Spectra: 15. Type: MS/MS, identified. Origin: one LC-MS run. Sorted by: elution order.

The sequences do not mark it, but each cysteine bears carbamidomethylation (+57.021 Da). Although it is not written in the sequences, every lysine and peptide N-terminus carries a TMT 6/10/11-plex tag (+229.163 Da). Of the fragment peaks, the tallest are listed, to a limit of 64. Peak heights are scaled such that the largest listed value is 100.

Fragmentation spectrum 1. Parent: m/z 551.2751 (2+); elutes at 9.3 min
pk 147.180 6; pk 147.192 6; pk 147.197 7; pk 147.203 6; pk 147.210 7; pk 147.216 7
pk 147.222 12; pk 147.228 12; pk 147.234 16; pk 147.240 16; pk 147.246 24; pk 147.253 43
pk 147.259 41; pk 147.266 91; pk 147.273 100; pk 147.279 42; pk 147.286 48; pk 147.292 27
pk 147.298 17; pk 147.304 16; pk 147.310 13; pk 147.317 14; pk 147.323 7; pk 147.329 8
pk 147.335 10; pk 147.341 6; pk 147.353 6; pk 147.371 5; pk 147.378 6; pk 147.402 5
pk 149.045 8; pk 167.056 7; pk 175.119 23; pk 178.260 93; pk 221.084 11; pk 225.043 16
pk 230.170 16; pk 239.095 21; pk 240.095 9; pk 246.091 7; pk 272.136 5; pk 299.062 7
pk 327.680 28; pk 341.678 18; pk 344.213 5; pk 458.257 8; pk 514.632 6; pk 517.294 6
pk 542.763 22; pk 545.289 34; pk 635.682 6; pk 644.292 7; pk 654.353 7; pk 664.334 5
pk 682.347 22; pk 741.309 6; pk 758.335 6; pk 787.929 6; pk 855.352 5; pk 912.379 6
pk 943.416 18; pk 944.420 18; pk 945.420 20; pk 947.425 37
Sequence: NNSHMNR (good, 90%)
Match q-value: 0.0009
Precursor neutral mass: 1100.536 Da
Residues whose order the peaks leave open: M5-N6
Ion assignments: 175.119 (y1+); 230.170 (tag ion); 272.136 (y2-NH3+); 341.678 (b4++); 344.213 (b1+); 458.257 (b2+); 517.294 (a3+); 542.763 (precursor-NH3++); 545.289 (b3+); 644.292 (y5+); 654.353 (a4+); 664.334 (b4-H2O+); 682.347 (b4+); 741.309 (y6-NH3+); 758.335 (y6+)

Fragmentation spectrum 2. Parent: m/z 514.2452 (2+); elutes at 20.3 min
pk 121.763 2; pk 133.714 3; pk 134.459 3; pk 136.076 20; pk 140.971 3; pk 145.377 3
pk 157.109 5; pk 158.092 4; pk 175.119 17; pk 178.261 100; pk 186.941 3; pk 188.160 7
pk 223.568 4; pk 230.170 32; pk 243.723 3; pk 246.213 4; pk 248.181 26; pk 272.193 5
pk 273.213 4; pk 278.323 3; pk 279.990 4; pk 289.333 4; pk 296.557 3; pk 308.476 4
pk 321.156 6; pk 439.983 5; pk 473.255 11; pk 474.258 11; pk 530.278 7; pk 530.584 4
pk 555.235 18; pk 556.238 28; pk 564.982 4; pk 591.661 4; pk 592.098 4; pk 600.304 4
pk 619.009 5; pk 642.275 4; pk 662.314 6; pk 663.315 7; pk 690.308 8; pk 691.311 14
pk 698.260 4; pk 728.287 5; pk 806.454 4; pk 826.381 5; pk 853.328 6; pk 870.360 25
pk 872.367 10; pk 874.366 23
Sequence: AGDGCYR (good, 90%)
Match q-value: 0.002
Precursor neutral mass: 1026.476 Da
Residues whose order the peaks leave open: A1-D3
Ion assignments: 136.076 (imm Y); 157.109 (y1-H2O+); 158.092 (y1-NH3+); 175.119 (y1+); 230.170 (tag ion); 273.213 (a1+); 321.156 (y2-NH3+); 473.255 (b3+); 530.278 (b4+); 555.235 (y4+); 662.314 (a5+); 690.308 (b5+)

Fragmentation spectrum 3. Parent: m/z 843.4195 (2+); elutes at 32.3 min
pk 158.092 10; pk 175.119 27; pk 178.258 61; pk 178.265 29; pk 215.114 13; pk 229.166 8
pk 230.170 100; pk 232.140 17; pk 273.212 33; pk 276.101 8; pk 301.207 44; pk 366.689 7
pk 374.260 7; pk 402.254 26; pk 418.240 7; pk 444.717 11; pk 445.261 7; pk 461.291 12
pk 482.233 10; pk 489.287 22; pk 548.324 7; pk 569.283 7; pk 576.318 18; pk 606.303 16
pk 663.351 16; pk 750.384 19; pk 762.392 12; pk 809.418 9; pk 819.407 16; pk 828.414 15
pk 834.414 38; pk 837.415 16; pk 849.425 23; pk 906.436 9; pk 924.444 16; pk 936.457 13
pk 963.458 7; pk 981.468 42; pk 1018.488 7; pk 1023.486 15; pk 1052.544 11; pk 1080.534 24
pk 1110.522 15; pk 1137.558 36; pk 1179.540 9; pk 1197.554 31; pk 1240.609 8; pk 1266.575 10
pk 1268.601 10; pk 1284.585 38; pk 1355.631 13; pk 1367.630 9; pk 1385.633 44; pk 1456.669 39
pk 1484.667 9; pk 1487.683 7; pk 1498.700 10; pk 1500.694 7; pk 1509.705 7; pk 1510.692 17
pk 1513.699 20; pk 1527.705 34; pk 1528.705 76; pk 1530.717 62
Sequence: ATSSSSSSGVGMSVGR (firm, 99%)
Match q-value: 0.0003
Precursor neutral mass: 1684.824 Da
Residues whose order the peaks leave open: none
Ion assignments: 158.092 (y1-NH3+); 175.119 (y1+); 215.114 (y2-NH3+); 230.170 (tag ion); 232.140 (y2+); 273.212 (a1+); 276.101 (int(GMS)); 301.207 (b1+); 374.260 (a2+); 402.254 (b2+); 418.240 (y4+); 461.291 (a3+); 489.287 (b3+); 548.324 (a4+); 576.318 (b4+); 606.303 (y6+); 663.351 (b5+); 750.384 (b6+); 762.392 (y8+); 809.418 (a7+); 819.407 (b7-H2O+); 834.414 (precursor-H2O++); 837.415 (b7+); 849.425 (y9+); 906.436 (b8-H2O+); 924.444 (b8+); 936.457 (y10+); 963.458 (b9-H2O+); 981.468 (b9+); 1023.486 (y11+); 1052.544 (a10+); 1080.534 (b10+); 1110.522 (y12+); 1137.558 (b11+); 1179.540 (y13-H2O+); 1197.554 (y13+); 1240.609 (a12+); 1266.575 (y14-H2O+); 1268.601 (b12+); 1284.585 (y14+); 1355.631 (b13+); 1367.630 (y15-H2O+); 1385.633 (y15+)

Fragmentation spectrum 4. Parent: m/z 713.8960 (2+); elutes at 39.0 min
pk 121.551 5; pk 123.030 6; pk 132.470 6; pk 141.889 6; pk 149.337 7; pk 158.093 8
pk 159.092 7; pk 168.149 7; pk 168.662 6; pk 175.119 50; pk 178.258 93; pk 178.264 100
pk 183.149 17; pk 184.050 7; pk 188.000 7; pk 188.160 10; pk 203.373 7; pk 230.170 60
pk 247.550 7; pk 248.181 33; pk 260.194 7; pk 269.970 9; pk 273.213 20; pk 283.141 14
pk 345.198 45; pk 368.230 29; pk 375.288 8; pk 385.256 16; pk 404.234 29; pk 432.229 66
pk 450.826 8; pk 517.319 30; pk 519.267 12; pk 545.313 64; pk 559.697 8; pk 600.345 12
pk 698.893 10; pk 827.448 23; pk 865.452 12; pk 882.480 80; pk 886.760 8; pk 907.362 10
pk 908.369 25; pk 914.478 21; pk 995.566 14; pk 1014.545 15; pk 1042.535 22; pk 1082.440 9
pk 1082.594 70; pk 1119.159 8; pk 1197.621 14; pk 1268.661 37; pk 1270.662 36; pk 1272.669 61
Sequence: DSLPANSQPLR (firm, 99%)
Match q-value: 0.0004
Precursor neutral mass: 1425.777 Da
Residues whose order the peaks leave open: P4-N6, P9-L10
Ion assignments: 158.093 (y1-NH3+); 175.119 (y1+); 230.170 (tag ion); 283.141 (int(PAN)); 345.198 (b1+); 368.230 (y3-NH3+); 385.256 (y3+); 404.234 (a2+); 432.229 (b2+); 517.319 (a3+); 545.313 (b3+); 600.345 (y5+); 827.448 (b6+); 865.452 (y8-NH3+); 882.480 (y8+); 914.478 (b7+); 995.566 (y9+); 1014.545 (a8+); 1042.535 (b8+); 1082.594 (y10+)

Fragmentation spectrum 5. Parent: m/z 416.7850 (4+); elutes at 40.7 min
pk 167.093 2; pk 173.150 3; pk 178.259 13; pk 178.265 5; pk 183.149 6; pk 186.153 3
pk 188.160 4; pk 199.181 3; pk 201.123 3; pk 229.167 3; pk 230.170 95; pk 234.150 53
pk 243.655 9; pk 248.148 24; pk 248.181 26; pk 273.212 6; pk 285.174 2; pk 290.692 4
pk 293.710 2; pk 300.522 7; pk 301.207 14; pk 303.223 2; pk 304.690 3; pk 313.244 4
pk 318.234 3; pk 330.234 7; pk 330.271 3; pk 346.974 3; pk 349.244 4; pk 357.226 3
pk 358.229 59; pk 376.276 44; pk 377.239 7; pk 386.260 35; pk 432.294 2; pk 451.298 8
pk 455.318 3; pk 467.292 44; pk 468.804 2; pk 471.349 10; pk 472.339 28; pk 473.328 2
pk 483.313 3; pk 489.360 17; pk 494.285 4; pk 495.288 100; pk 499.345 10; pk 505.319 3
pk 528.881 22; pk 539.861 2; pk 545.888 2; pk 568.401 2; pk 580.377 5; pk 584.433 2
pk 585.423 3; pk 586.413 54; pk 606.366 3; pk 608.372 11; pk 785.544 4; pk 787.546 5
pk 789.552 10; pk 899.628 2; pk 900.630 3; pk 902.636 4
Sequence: AGHIIKPIK (firm, 99%)
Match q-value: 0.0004
Precursor neutral mass: 1663.111 Da
Residues whose order the peaks leave open: none
Ion assignments: 230.170 (tag ion); 248.148 (b3++); 273.212 (a1+); 293.710 (y3++); 301.207 (b1+); 304.690 (b4++); 330.234 (a2+); 358.229 (b2+); 376.276 (y1+); 455.318 (int(KP)); 467.292 (a3+); 471.349 (y2-H2O+); 472.339 (y4++); 489.360 (y2+); 495.288 (b3+); 528.881 (y5++); 539.861 (b6++); 568.401 (y3-H2O+); 580.377 (a4+); 584.433 (int(IIK)); 585.423 (y6++); 586.413 (y3+); 608.372 (b4+)

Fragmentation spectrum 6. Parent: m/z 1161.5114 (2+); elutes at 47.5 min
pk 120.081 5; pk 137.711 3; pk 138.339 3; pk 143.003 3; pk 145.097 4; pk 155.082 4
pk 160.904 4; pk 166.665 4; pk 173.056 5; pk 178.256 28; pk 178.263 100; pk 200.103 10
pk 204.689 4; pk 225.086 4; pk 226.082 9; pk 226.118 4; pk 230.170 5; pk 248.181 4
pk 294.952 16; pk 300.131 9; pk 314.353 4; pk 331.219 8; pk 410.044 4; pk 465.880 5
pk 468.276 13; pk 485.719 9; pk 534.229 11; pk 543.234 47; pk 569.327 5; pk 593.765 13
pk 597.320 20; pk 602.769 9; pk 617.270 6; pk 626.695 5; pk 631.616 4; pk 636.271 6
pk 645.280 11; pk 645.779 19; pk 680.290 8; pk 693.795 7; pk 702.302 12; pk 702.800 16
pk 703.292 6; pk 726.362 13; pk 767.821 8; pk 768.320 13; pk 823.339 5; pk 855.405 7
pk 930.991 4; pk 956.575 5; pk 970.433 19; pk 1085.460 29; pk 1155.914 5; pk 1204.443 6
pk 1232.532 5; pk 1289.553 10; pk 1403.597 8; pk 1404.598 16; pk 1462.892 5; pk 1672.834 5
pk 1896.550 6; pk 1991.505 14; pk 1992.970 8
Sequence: THEEEDDFGNMQVATAQNG (firm, 99%)
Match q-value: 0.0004
Precursor neutral mass: 2321.008 Da
Residues whose order the peaks leave open: Q12-G19
Ion assignments: 120.081 (imm F); 173.056 (y2-NH3+); 230.170 (tag ion); 300.131 (y3-H2O+); 331.219 (b1+); 468.276 (b2+); 569.327 (a3+); 597.320 (b3+); 636.271 (b9-H2O++); 645.280 (b9++); 693.795 (b10-NH3++); 702.302 (b10++); 702.800 (b10++ 13C); 726.362 (b4+); 767.821 (b11++); 768.320 (b11++ 13C); 823.339 (b12-NH3++); 855.405 (b5+); 970.433 (b6+); 1085.460 (b7+); 1232.532 (b8+); 1289.553 (b9+); 1403.597 (b10+)

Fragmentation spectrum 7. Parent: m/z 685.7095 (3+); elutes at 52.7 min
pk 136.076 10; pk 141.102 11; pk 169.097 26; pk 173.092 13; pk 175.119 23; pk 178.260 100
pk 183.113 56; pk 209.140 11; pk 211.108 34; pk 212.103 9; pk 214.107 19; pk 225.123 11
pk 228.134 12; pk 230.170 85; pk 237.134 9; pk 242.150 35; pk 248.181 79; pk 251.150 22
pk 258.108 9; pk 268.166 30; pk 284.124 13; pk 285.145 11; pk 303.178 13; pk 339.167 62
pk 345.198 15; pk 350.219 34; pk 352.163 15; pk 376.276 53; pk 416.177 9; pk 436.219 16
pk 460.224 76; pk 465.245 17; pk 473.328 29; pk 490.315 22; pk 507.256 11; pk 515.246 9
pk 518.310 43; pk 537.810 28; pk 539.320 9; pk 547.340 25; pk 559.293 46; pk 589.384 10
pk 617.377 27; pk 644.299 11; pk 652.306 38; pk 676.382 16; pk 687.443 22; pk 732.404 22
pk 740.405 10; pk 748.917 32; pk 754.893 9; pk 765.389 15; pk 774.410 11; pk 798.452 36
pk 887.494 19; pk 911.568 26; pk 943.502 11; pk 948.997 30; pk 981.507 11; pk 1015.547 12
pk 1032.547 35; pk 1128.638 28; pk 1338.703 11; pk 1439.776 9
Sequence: DDVPPLDREIEGNK (firm, 99%)
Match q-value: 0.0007
Precursor neutral mass: 2054.107 Da
Residues whose order the peaks leave open: P4-D7, R8-I10
Ion assignments: 230.170 (tag ion); 345.198 (b1+); 376.276 (y1+); 460.224 (b2+); 490.315 (y2+); 537.810 (y7++); 547.340 (y3+); 559.293 (b3+); 676.382 (y4+); 740.405 (y11-NH3++); 748.917 (y11++); 754.893 (b11++); 798.452 (y12++); 981.507 (b7+)

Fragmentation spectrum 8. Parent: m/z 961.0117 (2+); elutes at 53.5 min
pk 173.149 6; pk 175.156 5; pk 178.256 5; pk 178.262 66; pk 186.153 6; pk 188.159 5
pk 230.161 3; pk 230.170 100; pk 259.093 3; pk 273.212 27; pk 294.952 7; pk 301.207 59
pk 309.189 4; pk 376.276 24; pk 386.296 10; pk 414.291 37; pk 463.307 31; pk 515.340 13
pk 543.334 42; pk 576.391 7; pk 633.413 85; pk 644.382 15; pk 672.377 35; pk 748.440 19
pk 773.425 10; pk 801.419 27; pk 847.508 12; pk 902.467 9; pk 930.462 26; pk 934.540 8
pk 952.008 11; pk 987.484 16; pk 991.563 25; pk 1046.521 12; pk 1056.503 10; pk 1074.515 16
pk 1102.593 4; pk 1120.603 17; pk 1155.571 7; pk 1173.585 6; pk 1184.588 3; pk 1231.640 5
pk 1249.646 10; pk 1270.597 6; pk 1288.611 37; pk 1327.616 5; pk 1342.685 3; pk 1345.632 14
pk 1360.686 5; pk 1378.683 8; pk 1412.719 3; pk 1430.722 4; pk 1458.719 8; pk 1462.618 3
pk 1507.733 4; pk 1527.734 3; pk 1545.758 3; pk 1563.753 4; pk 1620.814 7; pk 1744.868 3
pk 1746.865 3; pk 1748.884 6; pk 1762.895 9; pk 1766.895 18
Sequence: ALEEEEGSVDGLSK (firm, 99%)
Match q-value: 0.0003
Precursor neutral mass: 1920.009 Da
Residues whose order the peaks leave open: none
Ion assignments: 230.170 (tag ion); 259.093 (int(EE)); 273.212 (a1+); 301.207 (b1+); 376.276 (y1+); 386.296 (a2+); 414.291 (b2+); 463.307 (y2+); 515.340 (a3+); 543.334 (b3+); 576.391 (y3+); 633.413 (y4+); 644.382 (a4+); 672.377 (b4+); 748.440 (y5+); 773.425 (a5+); 801.419 (b5+); 847.508 (y6+); 902.467 (a6+); 930.462 (b6+); 934.540 (y7+); 952.008 (precursor-H2O++); 987.484 (b7+); 991.563 (y8+); 1046.521 (a8+); 1056.503 (b8-H2O+); 1074.515 (b8+); 1102.593 (y9-H2O+); 1120.603 (y9+); 1155.571 (b9-H2O+); 1173.585 (b9+); 1231.640 (y10-H2O+); 1249.646 (y10+); 1270.597 (b10-H2O+); 1288.611 (b10+); 1327.616 (b11-H2O+); 1345.632 (b11+); 1360.686 (y11-H2O+); 1378.683 (y11+); 1430.722 (a12+); 1458.719 (b12+); 1507.733 (y12+); 1527.734 (b13-H2O+); 1545.758 (b13+); 1620.814 (y13+)

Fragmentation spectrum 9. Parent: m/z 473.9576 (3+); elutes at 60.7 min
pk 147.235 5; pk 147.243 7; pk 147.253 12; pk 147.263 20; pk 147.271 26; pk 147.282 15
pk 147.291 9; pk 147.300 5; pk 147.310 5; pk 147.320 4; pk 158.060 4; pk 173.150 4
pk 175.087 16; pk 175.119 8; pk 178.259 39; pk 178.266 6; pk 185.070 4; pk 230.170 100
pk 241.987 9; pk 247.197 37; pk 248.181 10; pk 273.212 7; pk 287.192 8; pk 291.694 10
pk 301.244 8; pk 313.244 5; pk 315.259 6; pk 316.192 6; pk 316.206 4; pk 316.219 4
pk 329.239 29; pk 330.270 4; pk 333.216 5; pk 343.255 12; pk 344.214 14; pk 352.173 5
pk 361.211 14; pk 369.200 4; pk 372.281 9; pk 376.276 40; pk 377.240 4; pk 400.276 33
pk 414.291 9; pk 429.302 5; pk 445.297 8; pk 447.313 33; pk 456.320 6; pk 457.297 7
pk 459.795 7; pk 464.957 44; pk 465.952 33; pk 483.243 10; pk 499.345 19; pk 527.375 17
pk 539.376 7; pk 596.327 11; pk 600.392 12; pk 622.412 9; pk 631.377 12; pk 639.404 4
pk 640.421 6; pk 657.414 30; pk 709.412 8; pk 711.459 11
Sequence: VPLTALLNHGR (good, 90%)
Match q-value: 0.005
Precursor neutral mass: 1418.851 Da
Residues whose order the peaks leave open: P2-L3, H9-G10
Ion assignments: 175.119 (y1+); 230.170 (tag ion); 301.244 (a1+); 329.239 (b1+); 352.173 (y3-NH3+); 369.200 (y3+); 483.243 (y4+); 539.376 (b3+); 596.327 (y5+); 622.412 (b4-H2O+); 640.421 (b4+); 709.412 (y6+); 711.459 (b5+)

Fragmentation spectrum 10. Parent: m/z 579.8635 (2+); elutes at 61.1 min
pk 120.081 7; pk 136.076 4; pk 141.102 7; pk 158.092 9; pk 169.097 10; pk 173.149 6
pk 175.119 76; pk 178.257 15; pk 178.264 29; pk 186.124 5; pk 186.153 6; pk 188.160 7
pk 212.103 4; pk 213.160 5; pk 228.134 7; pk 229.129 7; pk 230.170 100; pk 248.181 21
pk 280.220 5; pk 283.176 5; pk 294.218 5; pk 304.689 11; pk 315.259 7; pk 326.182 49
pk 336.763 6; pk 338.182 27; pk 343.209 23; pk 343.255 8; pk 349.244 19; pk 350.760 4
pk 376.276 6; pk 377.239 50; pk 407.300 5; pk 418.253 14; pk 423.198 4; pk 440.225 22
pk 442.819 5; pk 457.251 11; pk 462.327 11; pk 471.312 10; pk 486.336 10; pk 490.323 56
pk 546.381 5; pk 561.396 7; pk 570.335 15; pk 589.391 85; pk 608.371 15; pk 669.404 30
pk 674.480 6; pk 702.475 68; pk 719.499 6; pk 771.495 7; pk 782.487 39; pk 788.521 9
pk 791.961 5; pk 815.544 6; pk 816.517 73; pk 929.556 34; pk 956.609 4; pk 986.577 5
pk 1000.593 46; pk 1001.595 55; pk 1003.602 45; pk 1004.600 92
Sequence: FIVLNPAR (firm, 99%)
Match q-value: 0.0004
Precursor neutral mass: 1157.712 Da
Residues whose order the peaks leave open: P6-A7
Ion assignments: 120.081 (imm F); 141.102 (int(PA-CO)); 158.092 (y1-NH3+); 169.097 (int(PA)); 175.119 (y1+); 212.103 (int(NP)); 213.160 (int(IV)); 228.134 (int(LN)); 229.129 (y4++); 230.170 (tag ion); 326.182 (y3-NH3+); 343.209 (y3+); 349.244 (a1+); 377.239 (b1+); 440.225 (y4-NH3+); 457.251 (y4+); 462.327 (a2+); 490.323 (b2+); 561.396 (a3+); 570.335 (y5+); 589.391 (b3+); 669.404 (y6+); 674.480 (a4+); 702.475 (b4+); 782.487 (y7+); 788.521 (a5+); 816.517 (b5+)

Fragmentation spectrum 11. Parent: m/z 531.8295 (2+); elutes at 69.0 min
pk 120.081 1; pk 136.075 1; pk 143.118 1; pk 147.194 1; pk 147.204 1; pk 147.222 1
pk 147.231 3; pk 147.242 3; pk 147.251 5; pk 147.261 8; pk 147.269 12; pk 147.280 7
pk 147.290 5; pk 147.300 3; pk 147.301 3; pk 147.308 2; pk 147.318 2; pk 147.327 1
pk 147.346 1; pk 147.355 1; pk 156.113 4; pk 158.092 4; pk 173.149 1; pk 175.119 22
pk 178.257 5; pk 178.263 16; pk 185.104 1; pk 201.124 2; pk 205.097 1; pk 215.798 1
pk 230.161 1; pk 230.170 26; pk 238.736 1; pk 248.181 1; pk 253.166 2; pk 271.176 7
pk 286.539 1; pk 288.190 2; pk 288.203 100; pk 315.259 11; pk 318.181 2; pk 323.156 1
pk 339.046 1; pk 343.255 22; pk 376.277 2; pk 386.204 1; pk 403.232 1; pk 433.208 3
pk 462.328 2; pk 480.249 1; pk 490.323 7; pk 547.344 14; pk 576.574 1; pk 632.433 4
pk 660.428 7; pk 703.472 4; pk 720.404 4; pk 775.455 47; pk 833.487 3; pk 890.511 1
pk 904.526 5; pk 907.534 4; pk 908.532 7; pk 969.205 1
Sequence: LFGLDIR (firm, 98%)
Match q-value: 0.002
Precursor neutral mass: 1061.644 Da
Residues whose order the peaks leave open: none
Ion assignments: 120.081 (imm F); 158.092 (y1-NH3+); 175.119 (y1+); 205.097 (int(FG)); 230.170 (tag ion); 271.176 (y2-NH3+); 288.203 (y2+); 315.259 (a1+); 318.181 (int(FGL)); 343.255 (b1+); 386.204 (y3-NH3+); 403.232 (y3+); 433.208 (int(FGLD)); 462.328 (a2+); 490.323 (b2+); 547.344 (b3+); 632.433 (a4+); 660.428 (b4+); 720.404 (y6+); 775.455 (b5+)

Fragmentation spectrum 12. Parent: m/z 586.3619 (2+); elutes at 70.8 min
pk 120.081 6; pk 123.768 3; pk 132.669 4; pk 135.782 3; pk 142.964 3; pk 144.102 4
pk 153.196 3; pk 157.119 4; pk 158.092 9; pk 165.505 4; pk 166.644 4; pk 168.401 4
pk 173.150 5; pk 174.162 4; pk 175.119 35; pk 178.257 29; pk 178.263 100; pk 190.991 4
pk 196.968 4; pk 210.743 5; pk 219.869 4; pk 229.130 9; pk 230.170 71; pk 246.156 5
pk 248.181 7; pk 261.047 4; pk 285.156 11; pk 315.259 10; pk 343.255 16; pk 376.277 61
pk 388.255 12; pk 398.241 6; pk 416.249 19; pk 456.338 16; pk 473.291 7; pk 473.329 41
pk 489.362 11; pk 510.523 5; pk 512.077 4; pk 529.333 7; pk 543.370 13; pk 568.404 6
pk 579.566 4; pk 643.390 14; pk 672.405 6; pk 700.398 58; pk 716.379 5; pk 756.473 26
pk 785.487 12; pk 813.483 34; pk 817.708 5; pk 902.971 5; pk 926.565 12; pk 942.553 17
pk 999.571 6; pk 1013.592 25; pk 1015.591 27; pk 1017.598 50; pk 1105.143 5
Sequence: WLGNLLAR (firm, 99%)
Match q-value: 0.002
Precursor neutral mass: 1170.709 Da
Residues whose order the peaks leave open: G3-N4
Ion assignments: 158.092 (y1-NH3+); 175.119 (y1+); 229.130 (y2-NH3+); 230.170 (tag ion); 246.156 (y2+); 285.156 (int(LGN)); 388.255 (a1+); 398.241 (int(LGNL)); 416.249 (b1+); 529.333 (b2+); 643.390 (y6+); 672.405 (a4+); 700.398 (b4+); 756.473 (y7+); 785.487 (a5+); 813.483 (b5+); 926.565 (b6+)

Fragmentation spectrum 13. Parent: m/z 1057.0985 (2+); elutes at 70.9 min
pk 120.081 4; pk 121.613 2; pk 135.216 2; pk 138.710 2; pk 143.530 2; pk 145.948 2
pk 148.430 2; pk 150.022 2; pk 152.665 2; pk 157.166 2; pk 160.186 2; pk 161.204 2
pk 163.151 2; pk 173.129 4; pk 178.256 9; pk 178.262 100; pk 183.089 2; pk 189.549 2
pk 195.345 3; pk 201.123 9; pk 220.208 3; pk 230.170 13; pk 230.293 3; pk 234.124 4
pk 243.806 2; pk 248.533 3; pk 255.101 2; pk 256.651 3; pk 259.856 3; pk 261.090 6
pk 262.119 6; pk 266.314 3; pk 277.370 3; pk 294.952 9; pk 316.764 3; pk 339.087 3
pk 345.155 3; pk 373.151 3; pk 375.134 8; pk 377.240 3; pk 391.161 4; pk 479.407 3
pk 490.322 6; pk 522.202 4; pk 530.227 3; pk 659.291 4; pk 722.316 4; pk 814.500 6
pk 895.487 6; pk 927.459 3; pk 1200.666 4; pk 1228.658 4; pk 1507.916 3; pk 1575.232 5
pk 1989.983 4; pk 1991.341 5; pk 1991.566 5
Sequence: FLGSGGFIGYAPNLNK (good, 90%)
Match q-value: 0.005
Precursor neutral mass: 2112.182 Da
Residues whose order the peaks leave open: G3-F7, I8-Y10, P12-K16
Ion assignments: 120.081 (imm F); 230.170 (tag ion); 377.240 (b1+); 490.322 (b2+); 814.500 (y5+); 895.487 (b7+); 1200.666 (a10+); 1228.658 (b10+)

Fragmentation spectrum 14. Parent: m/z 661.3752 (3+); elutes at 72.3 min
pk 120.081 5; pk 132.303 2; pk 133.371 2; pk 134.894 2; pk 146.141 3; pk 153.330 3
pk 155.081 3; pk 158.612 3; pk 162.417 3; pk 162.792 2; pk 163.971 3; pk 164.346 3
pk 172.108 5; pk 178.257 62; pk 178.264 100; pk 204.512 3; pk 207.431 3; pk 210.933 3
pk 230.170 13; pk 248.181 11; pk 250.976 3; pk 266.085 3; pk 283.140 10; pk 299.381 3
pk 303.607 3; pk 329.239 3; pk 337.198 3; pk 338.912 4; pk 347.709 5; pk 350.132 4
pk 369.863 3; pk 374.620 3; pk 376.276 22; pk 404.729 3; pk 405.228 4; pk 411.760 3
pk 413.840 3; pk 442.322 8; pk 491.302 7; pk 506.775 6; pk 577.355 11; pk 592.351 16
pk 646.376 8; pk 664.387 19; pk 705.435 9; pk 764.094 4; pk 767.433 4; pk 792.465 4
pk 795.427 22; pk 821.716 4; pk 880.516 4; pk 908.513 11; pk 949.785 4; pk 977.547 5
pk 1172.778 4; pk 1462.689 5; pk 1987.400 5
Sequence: SFLSMLPGQSLTDK (firm, 99%)
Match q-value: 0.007
Precursor neutral mass: 1981.104 Da
Residues whose order the peaks leave open: S1-L3, G8-Q9
Ion assignments: 120.081 (imm F); 230.170 (tag ion); 283.140 (int(PGQ)); 376.276 (y1+); 491.302 (y2+); 577.355 (b3+); 592.351 (y3+); 646.376 (b4-H2O+); 664.387 (b4+); 705.435 (y4+); 767.433 (a5+); 792.465 (y5+); 795.427 (b5+); 880.516 (a6+); 908.513 (b6+); 977.547 (y7+)

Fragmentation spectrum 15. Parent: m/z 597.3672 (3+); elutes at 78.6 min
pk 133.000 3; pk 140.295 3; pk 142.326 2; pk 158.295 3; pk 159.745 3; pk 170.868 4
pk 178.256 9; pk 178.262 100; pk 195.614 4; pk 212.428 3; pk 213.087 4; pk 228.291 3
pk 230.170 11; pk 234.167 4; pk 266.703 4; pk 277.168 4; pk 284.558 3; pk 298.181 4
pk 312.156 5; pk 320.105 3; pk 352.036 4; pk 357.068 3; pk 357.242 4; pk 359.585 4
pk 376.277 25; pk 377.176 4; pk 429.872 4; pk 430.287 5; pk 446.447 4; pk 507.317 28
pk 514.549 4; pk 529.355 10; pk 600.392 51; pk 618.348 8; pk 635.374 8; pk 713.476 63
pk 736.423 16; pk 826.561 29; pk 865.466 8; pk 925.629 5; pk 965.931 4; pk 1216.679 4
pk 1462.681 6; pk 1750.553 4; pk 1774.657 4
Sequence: SLVALLVETQMK (firm, 99%)
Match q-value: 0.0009
Precursor neutral mass: 1789.080 Da
Residues whose order the peaks leave open: S1-L2
Ion assignments: 230.170 (tag ion); 376.277 (y1+); 430.287 (b2+); 507.317 (y2+); 529.355 (b3+); 600.392 (b4+); 618.348 (y3-NH3+); 635.374 (y3+); 713.476 (b5+); 736.423 (y4+); 826.561 (b6+); 865.466 (y5+); 925.629 (b7+)

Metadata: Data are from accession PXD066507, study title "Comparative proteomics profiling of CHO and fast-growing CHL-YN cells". Organism(s): Cricetulus griseus. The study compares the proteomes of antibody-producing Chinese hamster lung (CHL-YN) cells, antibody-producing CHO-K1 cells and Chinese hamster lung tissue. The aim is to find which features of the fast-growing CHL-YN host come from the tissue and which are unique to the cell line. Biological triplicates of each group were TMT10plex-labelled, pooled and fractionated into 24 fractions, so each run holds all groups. Sample details: tmt channels: CHO-K1-IgG cells, CHL-YN-IgG cells, lung tissue (triplicates); fraction: 23. Cleavage enzyme: trypsin. Fragmentation by HCD; spectra measured on Orbitrap Fusion Lumos.